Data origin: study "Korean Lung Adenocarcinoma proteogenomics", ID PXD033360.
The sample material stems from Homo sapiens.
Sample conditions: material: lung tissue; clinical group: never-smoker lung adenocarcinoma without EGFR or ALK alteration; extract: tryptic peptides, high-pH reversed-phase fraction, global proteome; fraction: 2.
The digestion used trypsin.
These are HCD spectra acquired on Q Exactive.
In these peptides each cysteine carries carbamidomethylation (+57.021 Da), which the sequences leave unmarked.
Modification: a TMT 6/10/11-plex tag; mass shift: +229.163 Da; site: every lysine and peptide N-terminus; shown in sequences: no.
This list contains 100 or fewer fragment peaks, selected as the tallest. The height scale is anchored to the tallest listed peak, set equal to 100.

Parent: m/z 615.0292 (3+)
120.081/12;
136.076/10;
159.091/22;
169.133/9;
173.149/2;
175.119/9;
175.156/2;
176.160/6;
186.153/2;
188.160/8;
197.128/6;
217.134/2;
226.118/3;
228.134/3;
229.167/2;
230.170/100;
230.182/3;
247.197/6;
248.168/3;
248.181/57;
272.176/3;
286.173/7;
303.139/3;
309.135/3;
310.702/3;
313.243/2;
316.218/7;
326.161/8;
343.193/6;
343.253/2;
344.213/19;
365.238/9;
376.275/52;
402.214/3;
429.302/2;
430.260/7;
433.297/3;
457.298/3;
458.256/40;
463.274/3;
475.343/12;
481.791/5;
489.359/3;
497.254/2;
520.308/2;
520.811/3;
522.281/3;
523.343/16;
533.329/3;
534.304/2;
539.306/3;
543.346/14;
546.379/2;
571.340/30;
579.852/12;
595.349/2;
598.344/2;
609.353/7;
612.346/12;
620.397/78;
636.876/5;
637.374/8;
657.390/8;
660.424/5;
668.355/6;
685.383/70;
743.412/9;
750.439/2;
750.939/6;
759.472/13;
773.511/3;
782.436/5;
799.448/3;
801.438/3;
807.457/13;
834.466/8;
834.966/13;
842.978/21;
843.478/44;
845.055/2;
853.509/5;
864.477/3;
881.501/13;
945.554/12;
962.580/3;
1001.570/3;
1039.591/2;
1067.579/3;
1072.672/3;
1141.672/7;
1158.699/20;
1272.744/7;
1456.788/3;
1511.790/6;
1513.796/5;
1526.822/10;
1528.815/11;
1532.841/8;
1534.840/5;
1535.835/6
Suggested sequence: NNLNPVWRPFK
Confidence in the match: secure, 99%
Runners-up: n/a
Modified residues: only the fixed ones
Molecular formula: C81[13C]8H137N21[15N]2O19
Explained intensity: 62%
Bonds covered: 10 of 10
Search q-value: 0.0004
Protein match: Copine-3 (CPNE3, O75131)
Protein positions: 185-195
Precursor neutral mass: 1842.066 Da
Ion assignments: 120.081: imm F, 159.091: imm W, 169.133: int PV-CO, 197.128: int PV, 228.134: int NL, 230.170: whole tag, 310.702: y3²⁺, 316.218: a1, 344.213: b1, 376.275: y1, 430.260: a2, 458.256: b2, 481.791: y5²⁺, 497.254: int NPVW, 523.343: y2, 539.306: int PVWR, 543.346: a3, 571.340: b3, 579.852: y7²⁺, 609.353: p-NH3³⁺, 612.346: b8²⁺, 620.397: y3, 636.876: y8²⁺, 637.374: y8²⁺ 13C, 657.390: a4, 668.355: b4-NH3, 685.383: b4, 750.439: y10²⁺, 759.472: y4-NH3, 782.436: b5, 853.509: a6, 864.477: b6-NH3, 881.501: b6, 945.554: y5-NH3, 962.580: y5, 1039.591: a7, 1067.579: b7, 1141.672: y7-NH3, 1158.699: y7, 1272.744: y8